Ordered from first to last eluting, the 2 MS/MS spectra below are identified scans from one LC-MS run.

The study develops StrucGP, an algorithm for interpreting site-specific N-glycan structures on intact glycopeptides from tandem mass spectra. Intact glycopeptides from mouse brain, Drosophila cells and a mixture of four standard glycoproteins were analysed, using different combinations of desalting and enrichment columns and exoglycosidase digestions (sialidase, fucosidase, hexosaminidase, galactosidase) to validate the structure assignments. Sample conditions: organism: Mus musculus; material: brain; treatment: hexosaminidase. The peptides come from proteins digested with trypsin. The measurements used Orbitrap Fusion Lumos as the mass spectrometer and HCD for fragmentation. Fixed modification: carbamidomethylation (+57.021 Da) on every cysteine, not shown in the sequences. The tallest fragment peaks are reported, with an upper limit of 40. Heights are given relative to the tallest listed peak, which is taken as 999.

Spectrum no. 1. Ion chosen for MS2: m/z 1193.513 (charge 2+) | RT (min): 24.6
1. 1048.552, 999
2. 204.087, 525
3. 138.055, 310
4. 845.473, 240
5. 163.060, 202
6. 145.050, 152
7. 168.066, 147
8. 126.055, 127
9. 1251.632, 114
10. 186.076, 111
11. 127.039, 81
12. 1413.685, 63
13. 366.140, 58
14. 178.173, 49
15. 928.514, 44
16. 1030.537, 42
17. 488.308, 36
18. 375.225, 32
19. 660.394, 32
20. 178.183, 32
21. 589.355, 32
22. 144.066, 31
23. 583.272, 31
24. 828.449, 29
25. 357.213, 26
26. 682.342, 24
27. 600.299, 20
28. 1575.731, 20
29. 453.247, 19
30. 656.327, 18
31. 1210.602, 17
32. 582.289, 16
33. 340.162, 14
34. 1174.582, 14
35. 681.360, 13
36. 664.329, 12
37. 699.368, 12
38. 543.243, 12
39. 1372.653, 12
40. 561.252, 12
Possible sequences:
1) AN[Glycan:HexNAc2Hex7]ATIEVK, 0.90
Formula: C94H160N12O58
Bonds covered: 6 of 7
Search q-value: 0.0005
Observed mass: 2385.011 Da
Order not shown by the fragments: A1-N2
Explained peaks:
  1048.552 Y1
  204.087 HexNAc
  138.055 HexNAc fragment
  845.473 Y0
  168.066 HexNAc-2H2O
  1251.632 Y2
  186.076 HexNAc-H2O
  1413.685 Y3
  366.140 HexHexNAc
  488.308 y4
  375.225 y3
  660.394 y6
  589.355 y5
  144.066 HexNAc fragment
  583.272 b6-NH3
  357.213 y3-H2O
  682.342 b7-NH3
  600.299 b6
  1575.731 Y4
  453.247 b5-H2O
  582.289 b6-H2O
  340.162 b4-H2O
  681.360 b7-H2O
  699.368 b7

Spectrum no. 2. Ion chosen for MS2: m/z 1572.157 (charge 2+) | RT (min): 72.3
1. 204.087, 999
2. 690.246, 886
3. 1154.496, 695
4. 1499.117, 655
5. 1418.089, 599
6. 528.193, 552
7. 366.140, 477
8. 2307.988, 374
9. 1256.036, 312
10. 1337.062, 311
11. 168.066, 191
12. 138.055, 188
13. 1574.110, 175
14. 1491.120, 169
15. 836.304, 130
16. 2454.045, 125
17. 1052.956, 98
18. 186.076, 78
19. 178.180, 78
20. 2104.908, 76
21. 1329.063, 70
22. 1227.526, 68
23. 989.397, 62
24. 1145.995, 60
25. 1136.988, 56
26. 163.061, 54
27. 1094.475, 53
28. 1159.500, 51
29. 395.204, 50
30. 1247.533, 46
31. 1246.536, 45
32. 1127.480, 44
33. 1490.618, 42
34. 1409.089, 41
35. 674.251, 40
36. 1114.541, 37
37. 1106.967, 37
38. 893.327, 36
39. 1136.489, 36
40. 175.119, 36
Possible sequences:
1) LDWLGNCSGLNDDSYGYR carrying about 1038 Da of N-glycan of unsettled composition, 0.90
Observed mass: 3142.299 Da
Explained peaks:
  204.087 HexNAc
  1154.496 Y1^2+
  1499.117 Y5^2+
  1418.089 Y4^2+
  528.193 Hex2HexNAc
  366.140 HexHexNAc
  2307.988 Y1
  1256.036 Y2^2+
  1337.062 Y3^2+
  168.066 HexNAc-2H2O
  138.055 HexNAc fragment
  2454.045 Y1+Fuc
  1052.956 Y0^2+
  186.076 HexNAc-H2O
  2104.908 Y0
  1329.063 Y2+Fuc^2+
  1227.526 Y1+Fuc^2+
  989.397 y8
  1159.500 y10
  395.204 y3
  1247.533 y11 iso1
  1246.536 y11
  175.119 y1